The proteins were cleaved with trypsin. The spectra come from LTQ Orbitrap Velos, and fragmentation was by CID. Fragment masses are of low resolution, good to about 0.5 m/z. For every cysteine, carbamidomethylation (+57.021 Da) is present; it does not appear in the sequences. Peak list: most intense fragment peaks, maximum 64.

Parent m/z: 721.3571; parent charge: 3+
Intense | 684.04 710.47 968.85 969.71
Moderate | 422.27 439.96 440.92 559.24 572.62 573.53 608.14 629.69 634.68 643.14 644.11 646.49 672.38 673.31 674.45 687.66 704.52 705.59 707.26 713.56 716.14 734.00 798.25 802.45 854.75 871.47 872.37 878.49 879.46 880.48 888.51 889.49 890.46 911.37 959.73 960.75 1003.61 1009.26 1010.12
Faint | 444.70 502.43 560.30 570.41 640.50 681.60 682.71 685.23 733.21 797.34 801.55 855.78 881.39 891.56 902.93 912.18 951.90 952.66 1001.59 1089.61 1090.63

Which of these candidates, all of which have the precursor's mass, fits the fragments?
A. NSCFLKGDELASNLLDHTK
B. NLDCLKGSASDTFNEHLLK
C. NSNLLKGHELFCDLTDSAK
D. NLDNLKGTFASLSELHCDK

D
Matched b and y ions stand at 2 for A, 9 for B, 3 for C and 15 for D.

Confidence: confident
Peak identities:
422.27 y3
444.70 y7^2
502.43 b9^2
559.24 y4
560.30 y4 iso1
570.41 b5
672.38 y5
681.60 b13^2
704.52 y12^2
733.21 y13^2
797.34 y14^2
801.55 y6
802.45 b15^2
888.51 y7
1001.59 y8
1003.61 b9